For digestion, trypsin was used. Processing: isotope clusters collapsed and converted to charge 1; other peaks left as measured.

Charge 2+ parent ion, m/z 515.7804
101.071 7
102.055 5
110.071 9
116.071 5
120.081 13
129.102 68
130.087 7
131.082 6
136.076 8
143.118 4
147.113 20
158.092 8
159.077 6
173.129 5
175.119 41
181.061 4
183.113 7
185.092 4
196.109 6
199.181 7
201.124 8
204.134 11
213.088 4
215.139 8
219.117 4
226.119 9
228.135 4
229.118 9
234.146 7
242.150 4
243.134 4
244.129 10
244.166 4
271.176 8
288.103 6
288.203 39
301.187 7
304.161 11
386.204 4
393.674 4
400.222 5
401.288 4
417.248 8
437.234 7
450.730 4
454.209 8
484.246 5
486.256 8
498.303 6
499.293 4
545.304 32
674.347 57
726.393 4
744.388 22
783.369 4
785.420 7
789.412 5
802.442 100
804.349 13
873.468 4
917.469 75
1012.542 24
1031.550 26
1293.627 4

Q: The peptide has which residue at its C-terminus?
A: It is arginine (R).

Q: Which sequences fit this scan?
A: LDKEQLER
Match confidence: 99%

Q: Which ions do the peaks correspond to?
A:
101.07  immonium Q
102.06  immonium E
158.09  y1-NH3
175.12  y1
201.12  a2
215.14  internal LE-CO
229.12  b2
242.15  internal QL
243.13  internal LE
244.13  internal DK
304.16  y2
386.20  internal KEQ
400.22  y3-NH3
417.25  y3
486.26  b4
545.30  y4
674.35  y5
785.42  y6-NH3
802.44  y6
917.47  y7

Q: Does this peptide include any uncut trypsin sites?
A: Missed cleavage count: 1; located after K3.

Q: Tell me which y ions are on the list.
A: y1, y2, y3, y4, y5, y6 and y7.

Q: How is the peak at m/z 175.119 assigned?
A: m/z 175.119 is labelled y1, which refers to the last residue (R), charge 1+.